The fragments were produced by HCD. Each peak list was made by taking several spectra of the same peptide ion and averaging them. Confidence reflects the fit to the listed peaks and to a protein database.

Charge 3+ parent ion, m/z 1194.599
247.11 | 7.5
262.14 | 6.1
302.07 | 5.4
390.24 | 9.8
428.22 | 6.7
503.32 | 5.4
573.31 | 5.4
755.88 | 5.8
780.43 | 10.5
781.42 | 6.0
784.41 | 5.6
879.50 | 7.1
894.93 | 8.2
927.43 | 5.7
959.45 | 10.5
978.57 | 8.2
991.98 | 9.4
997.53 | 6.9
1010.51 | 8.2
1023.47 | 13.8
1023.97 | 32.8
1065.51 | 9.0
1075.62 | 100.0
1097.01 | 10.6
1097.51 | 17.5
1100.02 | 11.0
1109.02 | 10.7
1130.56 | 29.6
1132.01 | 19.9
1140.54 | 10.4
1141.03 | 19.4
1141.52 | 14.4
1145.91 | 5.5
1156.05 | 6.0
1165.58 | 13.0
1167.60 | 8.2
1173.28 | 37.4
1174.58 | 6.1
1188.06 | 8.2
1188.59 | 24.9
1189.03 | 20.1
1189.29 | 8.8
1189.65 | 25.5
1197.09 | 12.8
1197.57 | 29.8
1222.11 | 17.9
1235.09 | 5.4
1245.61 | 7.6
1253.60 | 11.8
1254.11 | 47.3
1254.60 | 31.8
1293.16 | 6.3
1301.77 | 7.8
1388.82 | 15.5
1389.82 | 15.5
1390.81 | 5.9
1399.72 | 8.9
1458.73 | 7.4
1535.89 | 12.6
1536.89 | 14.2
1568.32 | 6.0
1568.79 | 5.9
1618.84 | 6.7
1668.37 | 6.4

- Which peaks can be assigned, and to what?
  y2 (262.14), y3 (390.24), y4 (503.32), y6 (780.43), y7 (879.50), y8 (978.57), y9 (1075.62), y11 (1301.77), y12 (1388.82), y13 (1535.89), y22(2+) (1293.16), y24(2+) (1399.72), y27(2+) (1568.32), y28(2+) (1618.84), y29(2+) (1668.37), b2 (247.11), b7 (784.41), b9 (997.53), b14(2+) (755.88), b16(2+) (894.93), b17(2+) (959.45), b18(2+) (1023.97), b19(2+) (1097.51), b20(2+) (1141.03), b21(2+) (1197.57), b22(2+) (1254.11), b26(2+) (1458.73), b20-H2O(2+) (1132.01), b21-NH3(2+) (1189.03), b22-NH3(2+) (1245.61), precursor-CH4SO(3+) (1173.28), precursor-H2O(3+) (1188.59), int(PVVNY) (573.31), y6 isotope (781.42), b20(2+) isotope (1141.52), b22(2+) isotope (1254.60), y12 isotope (1389.82), y12 2nd isotope (1390.81), y13 isotope (1536.89), y27(2+) isotope (1568.79)

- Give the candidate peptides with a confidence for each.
  VM[Oxidation]VTSHLGRPTEGEYN[Deamidated]EEFSLLPVVNYLKDK (confidence 99%)